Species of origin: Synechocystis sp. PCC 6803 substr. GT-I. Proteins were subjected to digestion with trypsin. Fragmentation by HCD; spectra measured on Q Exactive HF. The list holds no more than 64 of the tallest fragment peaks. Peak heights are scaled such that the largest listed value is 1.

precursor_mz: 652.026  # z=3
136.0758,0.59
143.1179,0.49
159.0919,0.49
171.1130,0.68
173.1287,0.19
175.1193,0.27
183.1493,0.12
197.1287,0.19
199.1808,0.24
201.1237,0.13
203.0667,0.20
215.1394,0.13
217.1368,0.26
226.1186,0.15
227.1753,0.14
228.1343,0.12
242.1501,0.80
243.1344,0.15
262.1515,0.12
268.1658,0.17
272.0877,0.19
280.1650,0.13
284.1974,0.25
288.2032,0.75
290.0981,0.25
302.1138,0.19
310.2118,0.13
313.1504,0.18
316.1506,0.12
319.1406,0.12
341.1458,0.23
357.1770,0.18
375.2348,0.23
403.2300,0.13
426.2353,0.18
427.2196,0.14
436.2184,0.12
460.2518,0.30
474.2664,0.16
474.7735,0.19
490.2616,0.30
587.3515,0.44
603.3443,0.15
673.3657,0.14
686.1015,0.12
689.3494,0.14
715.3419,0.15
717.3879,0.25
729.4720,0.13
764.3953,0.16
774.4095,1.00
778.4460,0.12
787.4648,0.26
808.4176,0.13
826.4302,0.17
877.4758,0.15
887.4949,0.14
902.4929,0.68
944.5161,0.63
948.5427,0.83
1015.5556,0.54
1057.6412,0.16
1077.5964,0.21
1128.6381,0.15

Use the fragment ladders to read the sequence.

The precursor appears at m/z 652.026 with charge 3+; its neutral mass is 1953.056 Da.

Here is the y series, read from the C-terminus and starting from water plus a proton (19.018):
y1 175.1193: +156.1015 = R
y2 262.1515: +87.0322 = S
y3 375.2348: +113.0833 = L/I
y4 490.2616: +115.0268 = D
y5 603.3443: +113.0827 = L/I
y6 717.3879: +114.0436 = N
y7 774.4095: +57.0216 = G
y8 887.4949: +113.0854 = L/I
y9 944.5161: +57.0212 = G
y10 1015.5556: +71.0395 = A
y11 1128.6381: +113.0825 = L/I
From: last y ion; to: whole peptide (MH+); difference: 825.43 = a gap that this step does not resolve

b ladder as read from the N-terminus, with a proton (1.007) as the base:
b2 171.1130: +170.1057 = a mass that would fit A + V, or G + L/I
b3 284.1974: +113.0844 = L/I
b(n) 826.4302: +542.2328 = a gap that this step does not resolve

Reading, N- to C-terminus: [170.1057]L[542.2328]LAGLGNLDLSR (unresolved stretches are given as masses). Read L as L or I.

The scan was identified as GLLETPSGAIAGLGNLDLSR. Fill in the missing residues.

170.1057 Da is GL, whose residues add up to 170.106.
542.2328 Da is ETPSGA, whose residues add up to 542.234.
The peptide's calculated mass is 1953.053 Da.

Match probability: 0.99
Ion assignments: a2+ = 143.1179, b2+ = 171.1130, y1+ = 175.1193, internal-GLG = 228.1343, internal-GAI = 242.1501, y2+ = 262.1515, b3+ = 284.1974, internal-PSGA = 313.1504, internal-DLS = 316.1506, y3+ = 375.2348, internal-PSGAI = 426.2353, y4+ = 490.2616, y5+ = 603.3443, y6+ = 717.3879, y7+ = 774.4095, b9-H2O+ = 808.4176, b9+ = 826.4302, y8+ = 887.4949, y9+ = 944.5161, y10+ = 1015.5556, y11+ = 1128.6381